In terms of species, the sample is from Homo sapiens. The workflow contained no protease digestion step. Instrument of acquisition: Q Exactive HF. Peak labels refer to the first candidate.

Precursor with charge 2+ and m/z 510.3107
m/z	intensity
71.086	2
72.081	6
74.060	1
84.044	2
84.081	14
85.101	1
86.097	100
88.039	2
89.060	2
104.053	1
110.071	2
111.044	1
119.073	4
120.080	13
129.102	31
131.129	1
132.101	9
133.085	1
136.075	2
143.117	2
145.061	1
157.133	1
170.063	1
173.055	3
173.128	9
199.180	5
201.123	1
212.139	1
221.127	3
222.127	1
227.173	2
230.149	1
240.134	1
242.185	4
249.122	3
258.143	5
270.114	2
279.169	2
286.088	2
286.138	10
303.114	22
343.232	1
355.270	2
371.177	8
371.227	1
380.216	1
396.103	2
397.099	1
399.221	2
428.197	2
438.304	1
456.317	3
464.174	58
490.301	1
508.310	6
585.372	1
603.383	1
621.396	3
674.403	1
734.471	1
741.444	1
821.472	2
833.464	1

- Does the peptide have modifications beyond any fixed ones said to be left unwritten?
  No, there is none to report.

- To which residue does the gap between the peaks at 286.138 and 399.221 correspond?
  Between the peaks lies a gap of 113.083, matching leucine or isoleucine (L/I), for which the residue mass is 113.084.

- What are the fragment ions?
  y1 +I: 132.101
y2 +F: 279.169
y3 +T: 380.216
y4 +K: 508.310
y5 +I: 621.396
y6 +L: 734.471
b2 +DG: 173.055
b3 +I: 286.138
b4 +L: 399.221
b7 +IKT: 741.444
b7²⁺: 371.227
y4-H2O: 490.301
y5-H2O: 603.383
a1: 88.039
a2: 145.061
a3: 258.143
internal IL-CO: 199.180
internal KT-H2O: 212.139
internal TF-CO: 221.127
internal IL: 227.173
internal KT: 230.149
internal IK: 242.185
internal TF: 249.122
internal IKT: 343.232
internal LIK: 355.270
internal LIKT: 456.317
Imm-T: 74.060
Imm-K-NH3: 84.081
Imm-L/I: 86.097
Imm-F: 120.080

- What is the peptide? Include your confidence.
  DGILIKTFI
Match confidence: 0.99
Runners-up: n/a